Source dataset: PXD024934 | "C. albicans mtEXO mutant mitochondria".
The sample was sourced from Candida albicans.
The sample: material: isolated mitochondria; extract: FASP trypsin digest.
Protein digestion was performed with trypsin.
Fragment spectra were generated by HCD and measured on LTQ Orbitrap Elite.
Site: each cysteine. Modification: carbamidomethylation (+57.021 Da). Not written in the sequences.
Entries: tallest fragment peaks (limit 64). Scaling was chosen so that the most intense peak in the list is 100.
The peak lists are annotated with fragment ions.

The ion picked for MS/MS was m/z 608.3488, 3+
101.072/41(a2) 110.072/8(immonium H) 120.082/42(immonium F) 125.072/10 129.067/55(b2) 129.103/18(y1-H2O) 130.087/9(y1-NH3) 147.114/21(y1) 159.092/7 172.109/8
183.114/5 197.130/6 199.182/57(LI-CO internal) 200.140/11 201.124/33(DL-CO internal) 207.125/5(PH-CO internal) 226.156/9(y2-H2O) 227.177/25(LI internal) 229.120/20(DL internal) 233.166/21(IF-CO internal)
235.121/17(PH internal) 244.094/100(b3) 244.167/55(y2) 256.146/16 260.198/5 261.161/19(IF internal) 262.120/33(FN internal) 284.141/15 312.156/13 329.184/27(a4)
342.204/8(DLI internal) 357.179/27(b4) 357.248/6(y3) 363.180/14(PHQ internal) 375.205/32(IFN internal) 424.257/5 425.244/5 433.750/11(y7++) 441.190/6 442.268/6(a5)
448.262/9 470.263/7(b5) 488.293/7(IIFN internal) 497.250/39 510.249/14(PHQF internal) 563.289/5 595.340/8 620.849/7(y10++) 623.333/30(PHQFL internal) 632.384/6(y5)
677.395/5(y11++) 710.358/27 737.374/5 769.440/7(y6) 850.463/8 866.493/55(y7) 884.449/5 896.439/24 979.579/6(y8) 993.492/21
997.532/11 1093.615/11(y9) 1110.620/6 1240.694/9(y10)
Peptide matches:
#1 GADLIIFNLPHQFLPK	99%
Chemical formula: C88H135N21O21 | Calculated monoisotopic mass: 1822.0141 Da | From protein: Glycerol-3-phosphate dehydrogenase [NAD(+)] (GPD1, Q59XU9) | Observed mass: 1822.025 Da | Residues whose order the peaks leave open: G1-A2, Q12-F13